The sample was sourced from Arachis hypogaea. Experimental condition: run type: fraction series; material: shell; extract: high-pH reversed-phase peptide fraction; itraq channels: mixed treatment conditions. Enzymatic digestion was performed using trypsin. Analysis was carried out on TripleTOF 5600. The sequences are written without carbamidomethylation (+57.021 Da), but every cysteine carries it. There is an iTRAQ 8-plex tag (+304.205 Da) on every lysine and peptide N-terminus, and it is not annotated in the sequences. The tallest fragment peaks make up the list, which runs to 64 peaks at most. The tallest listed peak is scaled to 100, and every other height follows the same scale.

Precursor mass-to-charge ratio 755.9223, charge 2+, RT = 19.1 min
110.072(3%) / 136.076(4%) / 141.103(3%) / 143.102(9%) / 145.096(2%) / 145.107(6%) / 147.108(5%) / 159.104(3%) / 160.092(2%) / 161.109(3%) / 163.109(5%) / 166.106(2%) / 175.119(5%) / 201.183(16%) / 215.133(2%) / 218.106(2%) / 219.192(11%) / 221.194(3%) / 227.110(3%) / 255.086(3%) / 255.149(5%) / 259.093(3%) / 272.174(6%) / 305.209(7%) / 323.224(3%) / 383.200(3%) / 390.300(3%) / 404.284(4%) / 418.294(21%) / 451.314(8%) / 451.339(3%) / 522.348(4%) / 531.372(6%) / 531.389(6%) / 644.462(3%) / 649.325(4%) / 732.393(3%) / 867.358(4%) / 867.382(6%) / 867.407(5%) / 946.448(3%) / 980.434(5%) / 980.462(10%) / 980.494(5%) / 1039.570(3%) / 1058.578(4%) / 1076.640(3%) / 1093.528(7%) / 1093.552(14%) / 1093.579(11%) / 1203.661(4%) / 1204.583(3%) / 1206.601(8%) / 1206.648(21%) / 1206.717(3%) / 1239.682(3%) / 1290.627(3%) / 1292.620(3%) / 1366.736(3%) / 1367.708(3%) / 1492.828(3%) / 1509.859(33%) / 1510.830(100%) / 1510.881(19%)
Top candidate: LIICGGSAYPR - very high, 99%
Molecular formula: C60[13C]7H111N18[15N]O18S
Error: +1.3 ppm
Matched intensity: 19%
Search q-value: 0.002
Identified fragments: 175.12 y1 | 272.17 y2 | 867.38 y8 | 980.46 y9 | 1093.55 y10 | 418.29 b1 | 531.39 b2 | 644.46 b3 | 1239.68 b9 | 255.15 y2-NH3 | 1058.58 b8-H2O | 390.30 a1 | 136.08 imm Y